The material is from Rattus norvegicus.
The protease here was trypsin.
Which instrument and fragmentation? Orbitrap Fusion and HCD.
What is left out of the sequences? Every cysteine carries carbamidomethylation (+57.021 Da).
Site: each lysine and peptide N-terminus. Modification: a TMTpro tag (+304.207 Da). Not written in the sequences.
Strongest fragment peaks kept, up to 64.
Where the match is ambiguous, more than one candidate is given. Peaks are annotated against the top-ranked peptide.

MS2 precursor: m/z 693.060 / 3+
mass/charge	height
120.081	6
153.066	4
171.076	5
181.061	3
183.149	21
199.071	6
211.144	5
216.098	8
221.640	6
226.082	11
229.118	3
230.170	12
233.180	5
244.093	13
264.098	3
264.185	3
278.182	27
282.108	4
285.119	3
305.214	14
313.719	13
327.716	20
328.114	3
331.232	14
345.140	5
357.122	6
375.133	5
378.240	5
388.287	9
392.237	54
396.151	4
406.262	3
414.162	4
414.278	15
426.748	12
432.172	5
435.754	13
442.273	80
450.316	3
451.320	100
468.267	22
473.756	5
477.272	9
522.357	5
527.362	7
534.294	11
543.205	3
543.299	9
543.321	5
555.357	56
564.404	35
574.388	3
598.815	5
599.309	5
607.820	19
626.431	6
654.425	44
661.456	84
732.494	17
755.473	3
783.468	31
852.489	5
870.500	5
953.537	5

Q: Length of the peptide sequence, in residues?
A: 13 amino acid residues.

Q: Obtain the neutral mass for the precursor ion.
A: The neutral mass is 2076.158 Da, from (m/z − 1.00728) × 3.

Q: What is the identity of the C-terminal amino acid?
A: The residue is lysine (K).

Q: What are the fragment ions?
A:
451.320	y1
564.404	y2
661.456	y3
331.232	y3 2+
732.494	y4
442.273	b1
221.640	b1 2+
555.357	b2
278.182	b2 2+
654.425	b3
327.716	b3 2+
783.468	b4
392.237	b4 2+
870.500	b5
435.754	b5 2+
543.299	b7 2+
607.820	b8 2+
852.489	b5-H2O
426.748	b5-H2O 2+
953.537	b6-H2O
477.272	b6-H2O 2+
534.294	b7-H2O 2+
598.815	b8-H2O 2+
599.309	b8-NH3 2+
414.278	a1
527.362	a2
626.431	a3
755.473	a4
183.149	internal PL-CO
211.144	internal PL
216.098	internal TN
226.082	internal NE-H2O
229.118	internal VE
244.093	internal NE
345.140	internal TNE
357.122	internal NEM-H2O
375.133	internal NEM
432.172	internal ESTN
305.214	whole tag

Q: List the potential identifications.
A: HLVESTNEMAPLK
Probability correct: 99%

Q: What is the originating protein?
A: UDP-glucose:glycoprotein glucosyltransferase 1 (Uggt1, Q9JLA3), residues 307 to 319; number of other genes with the same peptide: 1.

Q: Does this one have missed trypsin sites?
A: None.

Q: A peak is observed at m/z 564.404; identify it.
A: That's y2 at m/z 564.404, in other words the last 2 residues (LK), charge 1+.

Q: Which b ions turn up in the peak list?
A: b1, b2, b3, b4, b5, b7 and b8.